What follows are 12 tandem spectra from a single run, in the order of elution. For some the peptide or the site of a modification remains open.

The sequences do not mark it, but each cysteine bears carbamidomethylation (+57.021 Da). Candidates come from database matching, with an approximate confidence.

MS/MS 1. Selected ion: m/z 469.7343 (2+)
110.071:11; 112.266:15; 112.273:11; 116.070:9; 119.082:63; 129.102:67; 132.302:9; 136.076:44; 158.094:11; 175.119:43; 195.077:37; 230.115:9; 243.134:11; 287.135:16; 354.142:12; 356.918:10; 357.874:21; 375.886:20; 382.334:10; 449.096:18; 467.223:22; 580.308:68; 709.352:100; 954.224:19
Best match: TQEIYER - probable
Calculated mass: 937.4505 Da; Backbone bonds with an ion: 4 of 6; Protein: (R)-2-hydroxyglutaryl-CoA dehydratase subunit beta (TPE_0939, S5ZTG6); Protein positions: 228-234; Measured neutral mass: 937.454 Da
Peak identities:
136.076 imm. Y
158.094 y_1-NH3
175.119 y_1
230.115 b_2
243.134 int. EI
287.135 y_2-NH3
467.223 y_3
580.308 y_4
709.352 y_5

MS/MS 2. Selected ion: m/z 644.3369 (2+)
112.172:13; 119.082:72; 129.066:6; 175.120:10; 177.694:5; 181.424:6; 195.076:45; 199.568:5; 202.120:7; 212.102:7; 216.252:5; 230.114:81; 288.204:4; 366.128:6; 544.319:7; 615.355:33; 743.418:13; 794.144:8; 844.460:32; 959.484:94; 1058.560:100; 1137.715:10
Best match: none found
Measured neutral mass: 1286.659 Da

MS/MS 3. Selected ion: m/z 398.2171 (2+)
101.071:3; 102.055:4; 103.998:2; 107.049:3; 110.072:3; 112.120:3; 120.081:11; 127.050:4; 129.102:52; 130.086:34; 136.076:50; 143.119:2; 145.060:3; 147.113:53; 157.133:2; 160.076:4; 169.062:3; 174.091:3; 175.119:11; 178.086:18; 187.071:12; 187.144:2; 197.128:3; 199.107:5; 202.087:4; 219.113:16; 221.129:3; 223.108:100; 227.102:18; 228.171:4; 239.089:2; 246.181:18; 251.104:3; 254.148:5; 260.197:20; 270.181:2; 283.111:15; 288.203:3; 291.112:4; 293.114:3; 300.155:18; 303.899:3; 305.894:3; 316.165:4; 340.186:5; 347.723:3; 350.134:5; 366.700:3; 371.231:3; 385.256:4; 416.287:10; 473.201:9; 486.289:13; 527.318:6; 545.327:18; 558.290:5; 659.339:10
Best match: SYEGLVK - possible
Measured neutral mass: 794.420 Da
Peak identities:
102.055 imm. E
129.102 y_1-H2O
130.086 y_1-NH3
136.076 imm. Y
147.113 y_1
169.062 int. EG-H2O
187.071 int. EG
223.108 a_2
228.171 y_2-H2O
246.181 y_2
251.104 b_2
270.181 int. GLV
293.114 int. YE
300.155 int. EGL
350.134 int. YEG
416.287 y_4
527.318 y_5-H2O
545.327 y_5

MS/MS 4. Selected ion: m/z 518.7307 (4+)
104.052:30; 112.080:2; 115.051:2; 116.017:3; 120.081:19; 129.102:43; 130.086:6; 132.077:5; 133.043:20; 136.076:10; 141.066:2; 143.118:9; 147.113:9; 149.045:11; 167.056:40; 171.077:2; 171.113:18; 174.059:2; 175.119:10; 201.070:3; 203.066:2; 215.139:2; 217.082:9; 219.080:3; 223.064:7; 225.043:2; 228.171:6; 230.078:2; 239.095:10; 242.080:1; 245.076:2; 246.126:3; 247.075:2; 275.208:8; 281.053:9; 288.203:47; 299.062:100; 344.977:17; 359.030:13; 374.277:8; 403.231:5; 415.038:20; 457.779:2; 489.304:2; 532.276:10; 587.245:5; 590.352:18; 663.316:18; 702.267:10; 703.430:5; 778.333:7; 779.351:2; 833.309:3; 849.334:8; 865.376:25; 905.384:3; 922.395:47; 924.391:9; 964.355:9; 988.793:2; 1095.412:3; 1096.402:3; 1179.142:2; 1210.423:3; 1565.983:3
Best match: MDEDRADFDNCITDVKK - probable
Calculated mass: 2070.8987 Da; Backbone bonds with an ion: 9 of 16; Protein: Elongation factor G (TPE_1984, S6A120); Protein positions: 135-151; Measured neutral mass: 2070.894 Da
Peak identities:
104.052 imm. M
120.081 imm. F
129.102 y_1-H2O
130.086 y_1-NH3
133.043 imm. C(cam)
147.113 y_1
219.080 a_2
247.075 b_2
275.208 y_2
374.277 y_3
489.304 y_4
590.352 y_5
703.430 y_6
833.309 b_7
1095.412 b_9

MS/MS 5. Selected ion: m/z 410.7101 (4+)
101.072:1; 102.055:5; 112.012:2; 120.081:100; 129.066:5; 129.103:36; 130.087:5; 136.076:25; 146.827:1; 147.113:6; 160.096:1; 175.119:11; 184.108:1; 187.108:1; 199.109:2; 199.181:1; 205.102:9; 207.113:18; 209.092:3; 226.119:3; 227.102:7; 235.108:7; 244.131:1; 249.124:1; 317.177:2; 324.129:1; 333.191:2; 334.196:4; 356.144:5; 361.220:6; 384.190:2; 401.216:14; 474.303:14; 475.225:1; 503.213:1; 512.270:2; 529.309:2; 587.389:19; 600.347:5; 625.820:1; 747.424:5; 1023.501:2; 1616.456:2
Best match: FDKPEEFFAKPER - probable
Calculated mass: 1638.8042 Da; Backbone bonds with an ion: 6 of 12; Protein: Adenylosuccinate lyase (TPE_1779, S6A0M5); Protein positions: 446-458; Measured neutral mass: 1638.811 Da
Peak identities:
102.055 imm. E
120.081 imm. F
175.119 y_1
199.109 int. PE-CO
209.092 int. PE-H2O
227.102 int. PE
235.108 a_2
244.131 int. DK
356.144 int. PEE
384.190 y_3-NH3
401.216 y_3
503.213 int. PEEF
512.270 y_8^2+
529.309 y_4
600.347 y_5
747.424 y_6

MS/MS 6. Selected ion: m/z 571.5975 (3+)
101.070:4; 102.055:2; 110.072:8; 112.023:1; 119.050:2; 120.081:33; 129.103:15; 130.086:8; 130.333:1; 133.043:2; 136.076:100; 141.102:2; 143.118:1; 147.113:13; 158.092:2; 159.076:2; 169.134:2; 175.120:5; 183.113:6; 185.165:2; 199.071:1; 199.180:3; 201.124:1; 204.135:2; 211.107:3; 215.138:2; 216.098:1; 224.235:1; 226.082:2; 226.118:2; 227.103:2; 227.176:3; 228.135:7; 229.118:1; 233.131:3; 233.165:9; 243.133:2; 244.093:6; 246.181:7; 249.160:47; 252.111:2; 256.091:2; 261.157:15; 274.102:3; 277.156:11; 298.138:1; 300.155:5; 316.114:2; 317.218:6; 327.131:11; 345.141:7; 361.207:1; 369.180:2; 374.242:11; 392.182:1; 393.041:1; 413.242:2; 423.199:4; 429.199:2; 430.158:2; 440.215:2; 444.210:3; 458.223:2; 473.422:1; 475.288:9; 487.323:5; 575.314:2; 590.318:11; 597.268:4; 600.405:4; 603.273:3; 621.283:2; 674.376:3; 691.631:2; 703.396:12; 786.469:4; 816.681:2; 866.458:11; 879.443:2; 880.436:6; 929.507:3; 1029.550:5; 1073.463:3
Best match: unidentified
Measured neutral mass: 1711.771 Da
Part of the spectrum fits: LYYIDGTAVK [z=2] - y_1 147.113, y_2 246.181, b_2 277.156, y_3 317.218, b_3 440.215, y_5 475.288, y_6 590.318, y_7 703.396, y_8 866.458

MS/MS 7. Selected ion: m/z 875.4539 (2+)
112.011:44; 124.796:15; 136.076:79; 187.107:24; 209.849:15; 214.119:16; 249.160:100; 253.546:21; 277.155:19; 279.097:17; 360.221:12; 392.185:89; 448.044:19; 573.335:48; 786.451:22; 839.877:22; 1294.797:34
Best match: LYDVTSGEVNVGGVNVK - probable
Calculated mass: 1748.8945 Da; Backbone bonds with an ion: 5 of 16; Protein: ABC transporter ATP-binding protein/permease (TPE_1435, S5ZUQ6); Protein positions: 389-405; Measured neutral mass: 1748.893 Da
Peak identities:
136.076 imm. Y
214.119 int. VN
249.160 a_2
277.155 b_2
279.097 int. YD
360.221 y_3
392.185 b_3
573.335 y_6
786.451 y_8

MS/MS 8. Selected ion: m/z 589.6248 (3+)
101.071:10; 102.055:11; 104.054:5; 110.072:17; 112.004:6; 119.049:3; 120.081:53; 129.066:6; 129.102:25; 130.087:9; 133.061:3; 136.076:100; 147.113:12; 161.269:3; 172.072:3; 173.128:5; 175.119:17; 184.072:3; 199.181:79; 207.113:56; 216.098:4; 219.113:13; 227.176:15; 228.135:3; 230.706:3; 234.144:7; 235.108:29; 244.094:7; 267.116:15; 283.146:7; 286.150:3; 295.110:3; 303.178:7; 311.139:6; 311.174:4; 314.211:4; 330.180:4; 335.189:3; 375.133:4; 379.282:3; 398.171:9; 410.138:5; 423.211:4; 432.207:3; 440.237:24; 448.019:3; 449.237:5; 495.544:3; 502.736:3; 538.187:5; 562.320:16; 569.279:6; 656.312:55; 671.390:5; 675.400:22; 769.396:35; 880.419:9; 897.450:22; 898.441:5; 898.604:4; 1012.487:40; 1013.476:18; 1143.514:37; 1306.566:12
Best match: IISFYMDQISEHQR - confident
Calculated mass: 1765.8458 Da; Backbone bonds with an ion: 11 of 13; Protein: Adenylosuccinate lyase (TPE_1779, S6A0M5); Protein positions: 321-334; Measured neutral mass: 1765.853 Da
Peak identities:
101.071 imm. Q
102.055 imm. E
104.054 imm. M
110.072 imm. H
120.081 imm. F
136.076 imm. Y
175.119 y_1
199.181 a_2
207.113 int. SF-CO
216.098 int. DQ-CO
227.176 b_2
235.108 int. SF
244.094 int. DQ
267.116 int. YM-CO
283.146 int. FY-CO
286.150 y_2-NH3
295.110 int. YM
303.178 y_2
311.139 int. FY
314.211 b_3
375.133 int. MDQ
398.171 int. SFY
410.138 int. YMD
423.211 y_3-NH3
440.237 y_3
569.279 y_4
656.312 y_5
769.396 y_6
897.450 y_7
1012.487 y_8
1143.514 y_9

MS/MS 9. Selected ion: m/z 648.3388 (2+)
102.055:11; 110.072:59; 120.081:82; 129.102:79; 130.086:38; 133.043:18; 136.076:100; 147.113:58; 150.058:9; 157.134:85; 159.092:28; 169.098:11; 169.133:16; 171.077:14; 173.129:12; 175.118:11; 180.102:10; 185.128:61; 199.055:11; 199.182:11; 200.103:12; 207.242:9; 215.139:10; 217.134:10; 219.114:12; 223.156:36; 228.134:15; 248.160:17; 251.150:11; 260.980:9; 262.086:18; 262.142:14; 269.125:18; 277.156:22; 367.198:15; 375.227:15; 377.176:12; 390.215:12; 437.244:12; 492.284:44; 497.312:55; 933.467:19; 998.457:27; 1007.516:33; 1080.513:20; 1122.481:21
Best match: no reliable match
Measured neutral mass: 1294.663 Da

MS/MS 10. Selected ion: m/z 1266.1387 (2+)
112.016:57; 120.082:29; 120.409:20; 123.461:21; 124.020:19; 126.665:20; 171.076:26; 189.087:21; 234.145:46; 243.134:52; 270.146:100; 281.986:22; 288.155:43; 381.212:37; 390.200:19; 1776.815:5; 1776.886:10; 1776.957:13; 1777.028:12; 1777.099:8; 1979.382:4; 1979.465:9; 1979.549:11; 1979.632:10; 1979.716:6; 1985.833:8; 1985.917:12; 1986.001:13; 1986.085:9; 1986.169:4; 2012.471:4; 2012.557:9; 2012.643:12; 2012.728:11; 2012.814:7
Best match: no reliable match
Measured neutral mass: 2530.263 Da

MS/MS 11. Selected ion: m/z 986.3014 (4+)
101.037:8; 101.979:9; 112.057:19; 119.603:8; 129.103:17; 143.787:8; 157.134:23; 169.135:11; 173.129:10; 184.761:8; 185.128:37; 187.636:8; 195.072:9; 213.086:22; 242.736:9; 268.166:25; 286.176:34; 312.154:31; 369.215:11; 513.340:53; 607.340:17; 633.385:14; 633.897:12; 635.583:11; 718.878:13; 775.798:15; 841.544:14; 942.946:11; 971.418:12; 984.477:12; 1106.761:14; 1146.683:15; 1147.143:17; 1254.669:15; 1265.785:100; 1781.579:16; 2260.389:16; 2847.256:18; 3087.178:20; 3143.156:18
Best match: ALTLGGGACEKPVNVIAPIGTCVGDLIPDVISLKPGVLK - possible
Measured neutral mass: 3941.176 Da
Peak identities:
129.103 y_1-H2O
157.134 a_2
185.128 b_2
213.086 int. PD
268.166 b_3-H2O
286.176 b_3
312.154 int. PDV
369.215 int. PIGT
513.340 y_5
841.544 y_8
1265.785 y_12

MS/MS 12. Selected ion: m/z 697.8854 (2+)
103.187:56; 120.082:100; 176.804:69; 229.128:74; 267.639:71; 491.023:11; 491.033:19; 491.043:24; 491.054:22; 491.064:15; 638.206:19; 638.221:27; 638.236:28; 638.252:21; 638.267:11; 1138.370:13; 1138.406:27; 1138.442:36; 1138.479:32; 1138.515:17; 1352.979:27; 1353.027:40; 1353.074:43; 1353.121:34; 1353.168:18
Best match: unassigned
Measured neutral mass: 1393.756 Da

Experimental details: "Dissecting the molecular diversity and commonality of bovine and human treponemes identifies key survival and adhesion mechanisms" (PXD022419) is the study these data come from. The sample: organism: Treponema pedis; material: cell pellet. Proteins were digested with trypsin. Note that the instrument was Q Exactive.